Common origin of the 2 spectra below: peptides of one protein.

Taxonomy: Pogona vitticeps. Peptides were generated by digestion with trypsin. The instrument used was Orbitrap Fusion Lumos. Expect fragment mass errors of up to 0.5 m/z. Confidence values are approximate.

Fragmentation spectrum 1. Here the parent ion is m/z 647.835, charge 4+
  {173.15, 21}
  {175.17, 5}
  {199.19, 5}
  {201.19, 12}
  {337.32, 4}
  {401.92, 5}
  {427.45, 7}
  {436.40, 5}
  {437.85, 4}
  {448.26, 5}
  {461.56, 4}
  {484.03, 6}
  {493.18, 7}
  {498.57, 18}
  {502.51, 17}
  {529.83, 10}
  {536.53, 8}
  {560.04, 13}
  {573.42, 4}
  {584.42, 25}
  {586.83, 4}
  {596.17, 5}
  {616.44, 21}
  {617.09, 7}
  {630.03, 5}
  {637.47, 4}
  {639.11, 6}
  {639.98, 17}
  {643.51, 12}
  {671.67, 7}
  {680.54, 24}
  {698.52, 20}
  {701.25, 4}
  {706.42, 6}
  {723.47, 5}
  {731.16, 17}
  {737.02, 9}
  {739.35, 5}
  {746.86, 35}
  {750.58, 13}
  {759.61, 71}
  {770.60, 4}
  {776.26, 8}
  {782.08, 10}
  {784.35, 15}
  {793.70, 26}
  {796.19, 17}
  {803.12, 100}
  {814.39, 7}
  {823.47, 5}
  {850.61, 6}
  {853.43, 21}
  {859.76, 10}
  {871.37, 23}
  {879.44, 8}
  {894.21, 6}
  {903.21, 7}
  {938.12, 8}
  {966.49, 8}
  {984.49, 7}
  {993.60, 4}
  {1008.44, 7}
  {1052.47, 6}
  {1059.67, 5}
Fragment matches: y1 +R at 175.17; y9^2 at 502.51; y10^2 +D at 560.04; y11^2 +I at 616.44; y12^2 +Q at 680.54; y13^2 +T at 731.16; y14^2 +G at 759.61; y15^2 +S at 803.12; y16^2 +L at 859.76; y17^2 +S at 903.21; b4 at 493.18; b6 +SG at 637.47; b7 +F at 784.35; b8 +S at 871.37; b9 +L at 984.49; b15^2 at 793.70; y14-H2O^2 at 750.58; b8-H2O at 853.43; b9-H2O at 966.49; a3 at 337.32; parent-H2O^4 at 643.51
Best match: NLHQSGFSLSGTQIDEGIRSASKR (0.99)

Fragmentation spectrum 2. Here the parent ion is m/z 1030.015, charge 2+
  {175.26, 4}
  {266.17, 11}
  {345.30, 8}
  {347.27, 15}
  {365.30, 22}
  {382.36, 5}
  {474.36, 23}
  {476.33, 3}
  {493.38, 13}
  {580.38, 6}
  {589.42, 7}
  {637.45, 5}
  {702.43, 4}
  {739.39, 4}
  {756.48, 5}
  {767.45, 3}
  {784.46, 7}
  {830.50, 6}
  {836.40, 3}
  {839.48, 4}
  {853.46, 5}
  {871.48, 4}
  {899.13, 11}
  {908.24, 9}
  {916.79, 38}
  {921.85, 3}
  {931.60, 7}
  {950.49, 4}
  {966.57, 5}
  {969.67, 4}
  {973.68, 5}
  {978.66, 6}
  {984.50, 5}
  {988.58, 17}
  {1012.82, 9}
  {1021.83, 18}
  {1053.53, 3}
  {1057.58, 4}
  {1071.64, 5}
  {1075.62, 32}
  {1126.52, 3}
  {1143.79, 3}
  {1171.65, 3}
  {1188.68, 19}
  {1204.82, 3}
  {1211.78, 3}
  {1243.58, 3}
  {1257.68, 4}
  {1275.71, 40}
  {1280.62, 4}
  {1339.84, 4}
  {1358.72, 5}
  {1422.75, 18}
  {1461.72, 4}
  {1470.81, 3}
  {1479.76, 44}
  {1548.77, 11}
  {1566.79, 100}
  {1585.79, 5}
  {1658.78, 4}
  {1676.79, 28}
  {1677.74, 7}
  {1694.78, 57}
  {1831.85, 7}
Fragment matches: y1 +R at 175.26; y3 +GI at 345.30; y4 +E at 474.36; y5 +D at 589.42; y6 +I at 702.43; y7 +Q at 830.50; y8 +T at 931.60; y9 +G at 988.58; y10 +S at 1075.62; y11 +L at 1188.68; y12 +S at 1275.71; y13 +F at 1422.75; y14 +G at 1479.76; y15 +S at 1566.79; y16 +Q at 1694.78; y17 +H at 1831.85; y17^2 at 916.79; b3 +NLH at 365.30; b4 +Q at 493.38; b5 +S at 580.38; b6 +G at 637.45; b7 +F at 784.46; b8 +S at 871.48; b9 +L at 984.50; b10 +S at 1071.64; b14 at 1470.81; b15 +D at 1585.79; y10-H2O at 1057.58; y11-NH3 at 1171.65; y12-H2O at 1257.68; y14-H2O at 1461.72; y15-H2O at 1548.77; b3-H2O at 347.27; b4-NH3 at 476.33; b7-NH3 at 767.45; b8-H2O at 853.46; b9-H2O at 966.57; b10-H2O at 1053.53; b12-H2O at 1211.78; b13-H2O at 1339.84; a7 at 756.48; parent-NH3^2 at 1021.83
Best match: NLHQSGFSLSGTQIDEGIR (0.99)

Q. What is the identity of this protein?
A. Dihydropyrimidinase-related protein 3 isoform X1 (DPYSL3, A0A6J0UNJ9).

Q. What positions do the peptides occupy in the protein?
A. NLHQSGFSLSGTQIDEGIR (633-651), NLHQSGFSLSGTQIDEGIRSASKR (633-656).

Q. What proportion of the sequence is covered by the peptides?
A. 4%, that is 24 of 671 residues.